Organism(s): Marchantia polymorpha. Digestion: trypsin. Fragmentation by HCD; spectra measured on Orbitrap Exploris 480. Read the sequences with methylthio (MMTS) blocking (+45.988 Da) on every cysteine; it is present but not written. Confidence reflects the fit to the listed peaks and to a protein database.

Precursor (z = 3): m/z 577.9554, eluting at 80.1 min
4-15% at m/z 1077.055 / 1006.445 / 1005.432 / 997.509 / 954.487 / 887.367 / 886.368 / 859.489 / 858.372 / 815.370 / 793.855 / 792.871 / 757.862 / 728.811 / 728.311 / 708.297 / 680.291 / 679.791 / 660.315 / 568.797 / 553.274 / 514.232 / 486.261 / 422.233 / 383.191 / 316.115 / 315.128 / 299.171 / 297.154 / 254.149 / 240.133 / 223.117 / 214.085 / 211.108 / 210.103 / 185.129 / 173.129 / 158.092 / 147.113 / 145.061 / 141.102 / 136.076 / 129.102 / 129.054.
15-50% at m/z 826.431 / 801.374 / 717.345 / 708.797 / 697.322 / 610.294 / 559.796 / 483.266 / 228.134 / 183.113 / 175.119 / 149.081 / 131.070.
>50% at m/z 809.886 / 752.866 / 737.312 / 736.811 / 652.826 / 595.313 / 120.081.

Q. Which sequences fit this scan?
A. INAEDAFQGFRPGPGR (confidence 0.99)

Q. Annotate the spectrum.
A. 120.08 immonium F; 158.09 y1-NH3; 175.12 y1; 211.11 b2-NH3; 228.13 b2; 299.17 b3; 315.13 NAE internal; 316.12 AED internal; 422.23 y8^2; 483.27 y5; 486.26 y9^2; 559.80 y10^2; 595.31 y11^2; 652.83 y12^2; 717.35 y13^2; 752.87 y14^2; 801.37 y15-NH3^2; 809.89 y15^2; 826.43 y8-NH3; 954.49 y9-NH3

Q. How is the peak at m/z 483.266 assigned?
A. m/z 483.266 is identified as y5, representing the last 5 residues (PGPGR), charge 1+.

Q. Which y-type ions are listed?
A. y1, y5, y8, y9, y10, y11, y12, y13, y14 and y15.

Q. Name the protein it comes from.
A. Biotin carboxylase (AXG93_669s1170, A0A176W9Z8), residues 437 to 452.

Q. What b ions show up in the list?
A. b2 and b3.